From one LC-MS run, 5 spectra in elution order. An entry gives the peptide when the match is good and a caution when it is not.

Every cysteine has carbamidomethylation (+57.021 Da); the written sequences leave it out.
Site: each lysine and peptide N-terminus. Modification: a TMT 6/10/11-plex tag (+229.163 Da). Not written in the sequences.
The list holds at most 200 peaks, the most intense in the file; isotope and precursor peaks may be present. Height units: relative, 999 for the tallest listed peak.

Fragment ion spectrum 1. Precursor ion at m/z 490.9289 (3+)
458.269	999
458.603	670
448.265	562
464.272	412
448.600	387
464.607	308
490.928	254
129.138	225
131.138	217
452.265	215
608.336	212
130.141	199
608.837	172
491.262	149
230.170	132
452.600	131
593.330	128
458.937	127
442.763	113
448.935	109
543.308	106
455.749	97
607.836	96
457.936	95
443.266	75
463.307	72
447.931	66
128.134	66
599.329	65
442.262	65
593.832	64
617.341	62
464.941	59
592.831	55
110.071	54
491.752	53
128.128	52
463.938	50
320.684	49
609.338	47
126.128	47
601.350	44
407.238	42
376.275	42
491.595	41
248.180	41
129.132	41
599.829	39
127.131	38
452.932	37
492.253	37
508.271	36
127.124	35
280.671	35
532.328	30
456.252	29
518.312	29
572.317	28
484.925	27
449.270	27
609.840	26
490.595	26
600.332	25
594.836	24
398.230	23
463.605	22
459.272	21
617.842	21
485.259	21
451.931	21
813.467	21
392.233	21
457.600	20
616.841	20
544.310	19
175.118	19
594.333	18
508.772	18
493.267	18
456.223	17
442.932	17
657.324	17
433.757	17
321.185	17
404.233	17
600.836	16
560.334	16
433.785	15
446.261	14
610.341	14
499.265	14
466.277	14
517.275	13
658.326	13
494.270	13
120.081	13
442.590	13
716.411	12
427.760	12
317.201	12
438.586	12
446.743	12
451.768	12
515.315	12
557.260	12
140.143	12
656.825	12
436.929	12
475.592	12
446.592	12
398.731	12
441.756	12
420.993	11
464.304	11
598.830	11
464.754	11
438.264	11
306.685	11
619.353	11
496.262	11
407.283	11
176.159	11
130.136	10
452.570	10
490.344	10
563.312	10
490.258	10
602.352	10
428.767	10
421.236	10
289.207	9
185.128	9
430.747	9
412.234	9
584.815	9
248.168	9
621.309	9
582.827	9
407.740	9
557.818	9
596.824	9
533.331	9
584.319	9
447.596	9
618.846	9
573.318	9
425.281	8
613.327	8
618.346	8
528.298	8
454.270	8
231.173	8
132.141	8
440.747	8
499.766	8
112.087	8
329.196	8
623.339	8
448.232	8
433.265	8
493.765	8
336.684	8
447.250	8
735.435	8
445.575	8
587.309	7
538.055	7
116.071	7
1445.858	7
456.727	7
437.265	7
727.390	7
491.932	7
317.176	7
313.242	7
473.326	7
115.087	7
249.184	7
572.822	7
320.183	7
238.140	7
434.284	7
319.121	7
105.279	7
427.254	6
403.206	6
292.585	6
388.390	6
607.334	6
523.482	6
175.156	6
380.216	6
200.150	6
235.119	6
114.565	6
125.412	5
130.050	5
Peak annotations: 376.275 y1 +K, 463.307 y2 +S, 456.223 y6²⁺, 317.201 b1 +S, 404.233 b2 +S, 560.334 b3 +R, 280.671 b3²⁺, 329.196 b4²⁺ +P, 421.236 b6²⁺ +PS, 532.328 y3-H3PO4, 716.411 y5-H3PO4, 813.467 y6-H3PO4, 407.238 y6-H3PO4²⁺, 543.308 b3-NH3, 320.684 b4-NH3²⁺, 412.234 b6-H2O²⁺, 455.749 b7-H3PO4²⁺, 499.265 b8-H3PO4²⁺, 289.207 a1, 458.269 p-H3PO4³⁺, 484.925 p-H2O³⁺, 490.928 p³⁺, 112.087 R-NH3 immonium, 230.170 tag ion, 126.128 tag reporter, 127.124 tag reporter, 127.131 tag reporter, 128.128 tag reporter, 128.134 tag reporter, 129.132 tag reporter, 129.138 tag reporter, 130.136 tag reporter, 130.141 tag reporter, 131.138 tag reporter, 132.141 tag reporter iso1, 231.173 tag ion iso1, 321.185 b4-NH3²⁺ iso1, 407.740 y6-H3PO4²⁺ iso1, 456.252 b7-H3PO4²⁺ iso1, 456.727 y6²⁺ iso1, 458.603 p-H3PO4³⁺ iso1, 458.937 p-H3PO4³⁺ iso2, 459.272 p-H3PO4³⁺ iso3, 485.259 p-H2O³⁺ iso1, 491.262 p³⁺ iso1, 491.595 p³⁺ iso2, 491.932 p³⁺ iso3, 499.766 b8-H3PO4²⁺ iso1, 533.331 y3-H3PO4 iso1, 544.310 b3-NH3 iso1
Peptide: SSRPPSS[Phospho]SK
Assignment confidence: 0.65
Also possible: SSRPPS[Phospho]SSK (confidence 0.30)
These differ only in where the modification sits.
Species: Danio rerio

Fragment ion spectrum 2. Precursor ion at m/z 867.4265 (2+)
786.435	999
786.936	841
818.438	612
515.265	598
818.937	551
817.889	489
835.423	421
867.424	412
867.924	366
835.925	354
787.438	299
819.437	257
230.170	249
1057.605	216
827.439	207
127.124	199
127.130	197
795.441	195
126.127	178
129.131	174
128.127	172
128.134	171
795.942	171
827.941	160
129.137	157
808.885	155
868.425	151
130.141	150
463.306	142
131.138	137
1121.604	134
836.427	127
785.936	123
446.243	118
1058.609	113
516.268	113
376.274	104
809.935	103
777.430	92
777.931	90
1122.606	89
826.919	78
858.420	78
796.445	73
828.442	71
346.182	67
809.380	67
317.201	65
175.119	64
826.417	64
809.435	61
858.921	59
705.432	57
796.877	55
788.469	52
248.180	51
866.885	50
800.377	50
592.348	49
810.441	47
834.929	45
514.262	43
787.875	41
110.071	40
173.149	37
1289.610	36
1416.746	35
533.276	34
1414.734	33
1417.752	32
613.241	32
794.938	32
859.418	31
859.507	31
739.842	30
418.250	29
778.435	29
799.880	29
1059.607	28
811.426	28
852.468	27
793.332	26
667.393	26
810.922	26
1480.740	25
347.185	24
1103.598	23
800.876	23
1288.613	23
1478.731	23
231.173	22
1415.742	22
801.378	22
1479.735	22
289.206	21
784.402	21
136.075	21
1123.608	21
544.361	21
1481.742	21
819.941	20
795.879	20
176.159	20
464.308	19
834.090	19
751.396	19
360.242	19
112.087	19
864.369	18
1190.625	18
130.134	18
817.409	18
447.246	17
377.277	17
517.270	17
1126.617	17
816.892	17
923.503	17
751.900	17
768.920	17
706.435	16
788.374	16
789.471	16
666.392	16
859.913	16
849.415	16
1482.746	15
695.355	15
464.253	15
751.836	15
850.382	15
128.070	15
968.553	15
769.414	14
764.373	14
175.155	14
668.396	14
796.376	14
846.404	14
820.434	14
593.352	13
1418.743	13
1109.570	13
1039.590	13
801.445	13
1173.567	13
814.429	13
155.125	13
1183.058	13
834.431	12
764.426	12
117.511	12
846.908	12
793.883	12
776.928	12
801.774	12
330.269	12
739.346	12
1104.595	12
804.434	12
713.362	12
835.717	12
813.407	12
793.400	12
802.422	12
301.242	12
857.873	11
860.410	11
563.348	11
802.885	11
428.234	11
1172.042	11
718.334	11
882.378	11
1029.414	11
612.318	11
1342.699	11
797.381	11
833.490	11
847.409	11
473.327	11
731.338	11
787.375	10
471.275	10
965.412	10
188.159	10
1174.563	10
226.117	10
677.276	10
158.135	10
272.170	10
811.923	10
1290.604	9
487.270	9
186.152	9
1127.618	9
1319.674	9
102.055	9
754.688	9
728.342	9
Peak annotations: 376.274 y1 +K, 463.306 y2 +S, 592.348 y3 +E, 705.432 y4 +L, 852.468 y5 +M[Oxidation], 923.503 y6 +A, 1121.604 y8 +PT, 1288.613 y9 +S[Phospho], 317.201 b1 +S, 446.243 b2 +E, 613.241 b3 +S[Phospho], 882.378 b6 +PTA, 1029.414 b7 +M[Oxidation], 788.469 y5-CH4SO, 859.507 y6-CH4SO, 1057.605 y8-CH4SO, 1103.598 y8-H2O, 1190.625 y9-H3PO4, 1319.674 y10-H3PO4, 428.234 b2-H2O, 515.265 b3-H3PO4, 612.318 b4-H3PO4, 713.362 b5-H3PO4, 793.332 b5-H2O, 784.402 b6-H3PO4, 864.369 b6-H2O, 965.412 b7-CH4SO, 1173.567 b9-H3PO4, 289.206 a1, 418.250 a2, 818.438 p-H3PO4²⁺, 835.423 p-CH4SO²⁺, 858.420 p-H2O²⁺, 867.424 p²⁺, 102.055 E immonium, 230.170 tag ion, 126.127 tag reporter, 127.124 tag reporter, 127.130 tag reporter, 128.127 tag reporter, 128.134 tag reporter, 129.131 tag reporter, 129.137 tag reporter, 130.134 tag reporter, 130.141 tag reporter, 131.138 tag reporter, 231.173 tag ion iso1, 377.277 y1 iso1, 447.246 b2 iso1, 464.308 y2 iso1, 516.268 b3-H3PO4 iso1, 517.270 b3-H3PO4 iso2, 593.352 y3 iso1, 706.435 y4 iso1, 789.471 y5-CH4SO iso1, 818.937 p-H3PO4²⁺ iso1, 819.437 p-H3PO4²⁺ iso2, 819.941 p-H3PO4²⁺ iso3, 835.925 p-CH4SO²⁺ iso1, 836.427 p-CH4SO²⁺ iso2, 858.921 p-H2O²⁺ iso1, 859.418 p-H2O²⁺ iso2, 859.913 p-H2O²⁺ iso3, 867.924 p²⁺ iso1, 868.425 p²⁺ iso2, 1058.609 y8-CH4SO iso1, 1059.607 y8-CH4SO iso2, 1104.595 y8-H2O iso1, 1122.606 y8 iso1, 1123.608 y8 iso2, 1174.563 b9-H3PO4 iso1, 1289.610 y9 iso1, 1290.604 y9 iso2
Peptide: SES[Phospho]PTAM[Oxidation]LESK
Assignment confidence: 0.99
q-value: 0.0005; Species: Danio rerio

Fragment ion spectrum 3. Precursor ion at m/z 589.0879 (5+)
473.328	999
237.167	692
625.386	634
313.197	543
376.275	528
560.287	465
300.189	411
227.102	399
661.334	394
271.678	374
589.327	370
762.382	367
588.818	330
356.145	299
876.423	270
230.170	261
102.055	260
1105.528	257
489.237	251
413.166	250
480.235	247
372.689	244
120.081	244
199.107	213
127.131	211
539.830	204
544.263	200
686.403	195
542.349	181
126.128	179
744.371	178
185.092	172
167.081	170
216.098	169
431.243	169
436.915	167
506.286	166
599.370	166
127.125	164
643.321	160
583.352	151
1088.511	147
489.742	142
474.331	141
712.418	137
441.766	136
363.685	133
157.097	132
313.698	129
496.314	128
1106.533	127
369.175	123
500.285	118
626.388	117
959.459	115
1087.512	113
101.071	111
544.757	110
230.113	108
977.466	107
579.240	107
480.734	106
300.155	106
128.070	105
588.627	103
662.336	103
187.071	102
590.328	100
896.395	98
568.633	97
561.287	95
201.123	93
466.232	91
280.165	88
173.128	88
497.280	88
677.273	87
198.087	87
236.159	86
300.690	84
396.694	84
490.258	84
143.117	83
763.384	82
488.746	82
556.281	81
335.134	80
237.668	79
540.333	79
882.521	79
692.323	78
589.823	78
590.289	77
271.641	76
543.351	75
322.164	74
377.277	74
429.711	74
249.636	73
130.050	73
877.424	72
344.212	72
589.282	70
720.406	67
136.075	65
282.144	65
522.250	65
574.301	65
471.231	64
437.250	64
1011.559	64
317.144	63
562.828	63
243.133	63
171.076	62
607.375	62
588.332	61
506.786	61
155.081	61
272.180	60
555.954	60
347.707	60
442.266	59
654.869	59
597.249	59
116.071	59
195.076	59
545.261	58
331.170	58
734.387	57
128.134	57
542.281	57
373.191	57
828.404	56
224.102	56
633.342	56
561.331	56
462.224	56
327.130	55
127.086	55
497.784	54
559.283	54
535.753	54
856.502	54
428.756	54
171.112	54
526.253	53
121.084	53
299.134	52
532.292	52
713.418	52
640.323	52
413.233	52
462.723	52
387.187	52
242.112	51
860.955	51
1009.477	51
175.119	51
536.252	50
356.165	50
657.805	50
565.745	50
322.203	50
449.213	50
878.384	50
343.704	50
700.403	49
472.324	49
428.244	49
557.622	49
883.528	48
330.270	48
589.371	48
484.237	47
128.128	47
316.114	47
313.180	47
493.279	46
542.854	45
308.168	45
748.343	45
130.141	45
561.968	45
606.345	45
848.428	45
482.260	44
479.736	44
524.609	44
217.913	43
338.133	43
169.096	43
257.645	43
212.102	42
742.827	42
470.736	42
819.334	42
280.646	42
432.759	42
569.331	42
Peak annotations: 376.275 y1 +K, 473.328 y2 +P, 237.167 y2²⁺, 640.323 y3 +S[Phospho], 828.404 y5 +ST, 344.212 b1 +N, 431.243 b2 +S, 560.287 b3 +E, 661.334 b4 +T, 762.382 b5 +T, 876.423 b6 +N, 977.466 b7 +T, 1105.528 b8 +Q, 542.349 y3-H3PO4, 271.678 y3-H3PO4²⁺, 322.203 y4-H3PO4²⁺, 413.233 b2-H2O, 542.281 b3-H2O, 643.321 b4-H2O, 744.371 b5-H2O, 959.459 b7-H2O, 1087.512 b8-H2O, 1088.511 b8-NH3, 532.292 a3, 633.342 a4, 734.387 a5, 848.428 a6, 224.102 internal-GPS-H2O, 242.112 internal-GPS, 282.144 internal-IEG-H2O, 299.134 internal-TTN-H2O, 300.155 internal-IEG, 316.114 internal-EEG, 317.144 internal-TTN, 338.133 internal-PEE-H2O, 356.145 internal-PEE, 387.187 internal-SIEG, 413.166 internal-PEEG, 484.237 internal-PSIEG, 597.249 internal-PEEGPS, 101.071 Q immonium, 102.055 E immonium, 230.170 tag ion, 126.128 tag reporter, 127.125 tag reporter, 127.131 tag reporter, 128.128 tag reporter, 128.134 tag reporter, 130.141 tag reporter, 237.668 y2²⁺ iso1, 272.180 y3-H3PO4²⁺ iso1, 377.277 y1 iso1, 474.331 y2 iso1, 543.351 y3-H3PO4 iso1, 561.287 b3 iso1, 662.336 b4 iso1, 763.384 b5 iso1, 877.424 b6 iso1, 1106.533 b8 iso1
Peptide: NSETTNTQPEEGPSIEGLSTS[Phospho]PK
Assignment confidence: 0.98
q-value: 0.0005; Species: Danio rerio

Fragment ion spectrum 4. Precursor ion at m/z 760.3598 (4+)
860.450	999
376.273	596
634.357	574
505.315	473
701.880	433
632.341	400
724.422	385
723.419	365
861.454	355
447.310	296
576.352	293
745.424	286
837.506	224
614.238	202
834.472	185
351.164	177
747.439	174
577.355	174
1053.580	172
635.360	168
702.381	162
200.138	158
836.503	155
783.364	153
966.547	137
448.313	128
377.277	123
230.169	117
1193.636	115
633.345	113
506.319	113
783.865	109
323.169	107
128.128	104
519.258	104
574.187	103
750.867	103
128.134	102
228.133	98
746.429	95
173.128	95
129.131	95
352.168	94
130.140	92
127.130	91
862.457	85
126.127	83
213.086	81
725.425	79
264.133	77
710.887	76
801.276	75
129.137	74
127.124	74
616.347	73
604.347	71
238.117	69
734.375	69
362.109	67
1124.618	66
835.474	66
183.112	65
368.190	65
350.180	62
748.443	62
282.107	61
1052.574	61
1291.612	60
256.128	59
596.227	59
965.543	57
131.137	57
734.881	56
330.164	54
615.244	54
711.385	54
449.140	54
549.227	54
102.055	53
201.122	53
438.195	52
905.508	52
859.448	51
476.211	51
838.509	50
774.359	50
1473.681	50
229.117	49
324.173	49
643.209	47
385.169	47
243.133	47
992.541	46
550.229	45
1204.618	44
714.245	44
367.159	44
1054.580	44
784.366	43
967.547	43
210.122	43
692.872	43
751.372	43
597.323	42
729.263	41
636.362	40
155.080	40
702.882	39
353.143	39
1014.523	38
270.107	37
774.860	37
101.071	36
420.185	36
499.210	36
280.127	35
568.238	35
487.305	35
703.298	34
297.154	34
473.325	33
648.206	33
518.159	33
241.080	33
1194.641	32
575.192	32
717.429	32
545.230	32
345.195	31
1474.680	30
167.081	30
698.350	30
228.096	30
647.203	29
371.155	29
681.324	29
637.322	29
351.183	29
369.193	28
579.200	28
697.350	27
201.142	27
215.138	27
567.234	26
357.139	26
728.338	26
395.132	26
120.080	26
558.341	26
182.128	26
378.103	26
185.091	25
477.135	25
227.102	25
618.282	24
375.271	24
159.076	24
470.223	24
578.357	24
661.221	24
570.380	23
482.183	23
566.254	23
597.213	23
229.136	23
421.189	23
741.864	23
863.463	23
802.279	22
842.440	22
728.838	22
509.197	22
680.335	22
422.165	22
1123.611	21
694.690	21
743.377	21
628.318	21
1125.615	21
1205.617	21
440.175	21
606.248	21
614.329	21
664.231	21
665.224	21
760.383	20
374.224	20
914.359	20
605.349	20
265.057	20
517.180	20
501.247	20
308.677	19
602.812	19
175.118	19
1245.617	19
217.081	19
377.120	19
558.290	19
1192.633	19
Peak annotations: 376.273 y1 +K, 505.315 y2 +E, 634.357 y3 +E, 747.439 y4 +L, 374.224 y4²⁺, 834.472 y5 +S, 905.508 y6 +A, 992.541 y7 +S, 1204.618 y9 +PD, 602.812 y9²⁺, 783.364 y12²⁺ +PPS[Phospho], 345.195 b1 +D, 519.258 b3 +SS, 632.341 b4 +L, 745.424 b5 +I, 860.450 b6 +D, 1014.523 b8 +PG, 1473.681 b12, 487.305 y2-H2O, 616.347 y3-H2O, 308.677 y3-H2O²⁺, 637.322 y10-H3PO4²⁺, 734.375 y12-H3PO4²⁺, 774.359 y12-H2O²⁺, 501.247 b3-H2O, 614.329 b4-H2O, 842.440 b6-H2O, 604.347 a4, 717.429 a5, 155.080 internal-PG, 159.076 internal-GT, 173.128 internal-SL-CO, 183.112 internal-SL-H2O, 185.091 internal-DP-CO, 201.122 internal-SL, 213.086 internal-DP, 215.138 internal-LE-CO, 229.117 internal-ID, 238.117 internal-PGT-H2O, 243.133 internal-LE, 256.128 internal-PGT, 265.057 internal-PS[Phospho], 270.107 internal-DPG, 330.164 internal-SLE, 362.109 internal-PPS[Phospho], 371.155 internal-DPGT, 385.169 internal-PGTE, 477.135 internal-DPPS[Phospho], 499.210 internal-PGTEN, 574.187 internal-PPS[Phospho]PD, 614.238 internal-PGTEND, 661.221 internal-PPS[Phospho]PDS, 102.055 E immonium, 230.169 tag ion, 126.127 tag reporter, 127.124 tag reporter, 127.130 tag reporter, 128.128 tag reporter, 128.134 tag reporter, 129.131 tag reporter, 129.137 tag reporter, 130.140 tag reporter, 131.137 tag reporter, 377.277 y1 iso1, 506.319 y2 iso1, 575.192 internal-PPS[Phospho]PD iso1, 605.349 a4 iso1, 615.244 internal-PGTEND iso1, 633.345 b4 iso1, 635.360 y3 iso1, 636.362 y3 iso2, 734.881 y12-H3PO4²⁺ iso1, 746.429 b5 iso1, 748.443 y4 iso1, 774.860 y12-H2O²⁺ iso1, 783.865 y12²⁺ iso1, 784.366 y12²⁺ iso2, 835.474 y5 iso1, 861.454 b6 iso1, 862.457 b6 iso2, 863.463 b6 iso3, 1205.617 y9 iso1, 1474.680 b12 iso1
Peptide: DSSLIDPGTENDPPS[Phospho]PDSASLEEK
Assignment confidence: 0.99
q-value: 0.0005; Species: Danio rerio

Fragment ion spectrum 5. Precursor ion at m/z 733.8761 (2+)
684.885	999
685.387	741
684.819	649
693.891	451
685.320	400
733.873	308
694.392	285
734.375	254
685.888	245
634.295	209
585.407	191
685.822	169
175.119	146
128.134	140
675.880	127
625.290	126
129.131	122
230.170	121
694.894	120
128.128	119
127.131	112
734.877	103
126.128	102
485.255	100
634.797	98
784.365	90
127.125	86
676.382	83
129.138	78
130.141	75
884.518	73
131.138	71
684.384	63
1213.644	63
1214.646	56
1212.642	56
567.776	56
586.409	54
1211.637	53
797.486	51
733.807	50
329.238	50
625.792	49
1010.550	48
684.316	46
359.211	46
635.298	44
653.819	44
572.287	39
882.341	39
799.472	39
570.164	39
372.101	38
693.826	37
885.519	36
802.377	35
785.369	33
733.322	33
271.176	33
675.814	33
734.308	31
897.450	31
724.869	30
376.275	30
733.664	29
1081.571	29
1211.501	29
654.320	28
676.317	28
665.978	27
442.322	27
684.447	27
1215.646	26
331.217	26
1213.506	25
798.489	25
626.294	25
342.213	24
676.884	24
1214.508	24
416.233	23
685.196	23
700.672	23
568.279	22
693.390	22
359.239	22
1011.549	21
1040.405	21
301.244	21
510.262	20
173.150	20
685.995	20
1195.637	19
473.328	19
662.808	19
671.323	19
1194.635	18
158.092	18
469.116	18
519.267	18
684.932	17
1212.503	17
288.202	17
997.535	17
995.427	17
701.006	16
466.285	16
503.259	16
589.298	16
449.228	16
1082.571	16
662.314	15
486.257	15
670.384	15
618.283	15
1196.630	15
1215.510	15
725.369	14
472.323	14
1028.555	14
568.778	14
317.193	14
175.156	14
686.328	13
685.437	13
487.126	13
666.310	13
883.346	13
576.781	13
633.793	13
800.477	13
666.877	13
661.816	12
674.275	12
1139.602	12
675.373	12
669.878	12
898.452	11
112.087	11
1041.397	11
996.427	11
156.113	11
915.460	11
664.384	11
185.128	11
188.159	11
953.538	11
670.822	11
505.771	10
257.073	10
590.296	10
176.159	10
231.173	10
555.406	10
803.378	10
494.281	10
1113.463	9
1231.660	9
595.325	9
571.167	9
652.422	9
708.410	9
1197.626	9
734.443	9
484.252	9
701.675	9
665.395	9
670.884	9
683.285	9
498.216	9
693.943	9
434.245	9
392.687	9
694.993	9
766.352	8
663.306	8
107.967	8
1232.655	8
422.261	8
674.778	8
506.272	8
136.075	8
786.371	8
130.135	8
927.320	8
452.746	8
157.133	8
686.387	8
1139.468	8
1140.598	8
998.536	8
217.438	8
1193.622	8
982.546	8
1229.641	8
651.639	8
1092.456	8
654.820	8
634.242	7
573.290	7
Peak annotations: 175.119 y1 +R, 288.202 y2 +L, 359.239 y3 +A, 472.323 y4 +L, 585.407 y5 +L, 797.486 y7 +PD, 884.518 y8 +S, 359.211 b1 +E, 416.233 b2 +G, 882.341 b6, 995.427 b7 +L, 158.092 y1-NH3, 271.176 y2-NH3, 342.213 y3-NH3, 434.245 y8-NH3²⁺, 953.538 y9-H3PO4, 485.255 b3-H3PO4, 572.287 b4-H3PO4, 784.365 b6-H3PO4, 897.450 b7-H3PO4, 1081.571 b9-H3PO4, 331.217 a1, 684.885 p-H3PO4²⁺, 724.869 p-H2O²⁺, 733.873 p²⁺, 157.133 internal-LA-CO, 185.128 internal-LA, 112.087 R-NH3 immonium, 230.170 tag ion, 126.128 tag reporter, 127.125 tag reporter, 127.131 tag reporter, 128.128 tag reporter, 128.134 tag reporter, 129.131 tag reporter, 129.138 tag reporter, 130.135 tag reporter, 130.141 tag reporter, 131.138 tag reporter, 231.173 tag ion iso1, 486.257 b3-H3PO4 iso1, 573.290 b4-H3PO4 iso1, 586.409 y5 iso1, 725.369 p-H2O²⁺ iso1, 734.375 p²⁺ iso1, 734.877 p²⁺ iso2, 785.369 b6-H3PO4 iso1, 786.371 b6-H3PO4 iso2, 798.489 y7 iso1, 883.346 b6 iso1, 885.519 y8 iso1, 898.452 b7-H3PO4 iso1, 996.427 b7 iso1, 1082.571 b9-H3PO4 iso1
Peptide: EGS[Phospho]SPDLLALR
Assignment confidence: 0.85
Also possible: EGSS[Phospho]PDLLALR (confidence 0.10)
These differ only in where the modification sits.
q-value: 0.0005; Species: Danio rerio

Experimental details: organism=Danio rerio. The study asks how loss of the fatty acid elongase elovl6 rewires lipid and glucose metabolism in zebrafish liver. Livers of wild-type and elovl6 knockout fish (three fish pooled per sample, three samples per genotype) were analysed by transcriptomics, TMT proteomics and TMT phosphoproteomics. These runs are high-pH fractions of one TMT-labelled, phosphopeptide-enriched pool holding both genotypes. The sample: material: liver; extract: IMAC phosphopeptide enrichment; tmt mix: wild type and elovl6 knockout livers. The protein sample was treated with trypsin for digestion. MS2 spectra: HCD, acquired on Q Exactive Plus.